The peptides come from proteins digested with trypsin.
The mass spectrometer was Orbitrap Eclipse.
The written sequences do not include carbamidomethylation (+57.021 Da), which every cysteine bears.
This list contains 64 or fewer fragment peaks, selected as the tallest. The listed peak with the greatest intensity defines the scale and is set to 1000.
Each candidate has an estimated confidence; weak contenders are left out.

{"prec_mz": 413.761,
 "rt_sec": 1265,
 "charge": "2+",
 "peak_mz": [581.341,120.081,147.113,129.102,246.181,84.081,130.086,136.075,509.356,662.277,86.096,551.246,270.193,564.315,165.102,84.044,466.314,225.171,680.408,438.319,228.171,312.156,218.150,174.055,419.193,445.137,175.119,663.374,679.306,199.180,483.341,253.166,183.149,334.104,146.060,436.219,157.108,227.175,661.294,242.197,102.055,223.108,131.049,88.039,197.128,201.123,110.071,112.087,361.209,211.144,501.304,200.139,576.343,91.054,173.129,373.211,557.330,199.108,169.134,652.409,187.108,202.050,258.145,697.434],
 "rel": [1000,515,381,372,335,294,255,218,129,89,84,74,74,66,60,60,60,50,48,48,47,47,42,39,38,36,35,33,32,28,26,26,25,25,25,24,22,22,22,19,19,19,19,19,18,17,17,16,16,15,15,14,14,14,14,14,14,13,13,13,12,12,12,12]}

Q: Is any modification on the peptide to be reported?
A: The answer is no.

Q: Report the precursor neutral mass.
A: Multiplying (m/z − 1.00728) by 2 gives a neutral mass of 825.507 Da.

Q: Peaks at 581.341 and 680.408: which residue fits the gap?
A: It works out to 99.067, which fits valine (V) (residue mass 99.068).

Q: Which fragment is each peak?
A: 147.11 y1 +K | 246.18 y2 +V | 361.21 y3 +D | 557.33 y5 +PV | 270.19 b2 +RL | 466.31 b4 +PV | 581.34 b5 +D | 680.41 b6 +V | 129.10 y1-H2O | 130.09 y1-NH3 | 228.17 y2-H2O | 652.41 y6-H2O | 253.17 b2-NH3 | 564.32 b5-NH3 | 242.20 a2 | 438.32 a4 | 169.13 int. PV-CO | 183.15 int. LP-CO | 197.13 int. PV | 211.14 int. LP | 312.16 int. PVD | 84.08 Imm-K-NH3 | 86.10 Imm-L/I | 88.04 Imm-D | 112.09 Imm-R-NH3

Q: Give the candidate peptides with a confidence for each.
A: RLPVDVK
ID confidence: almost certain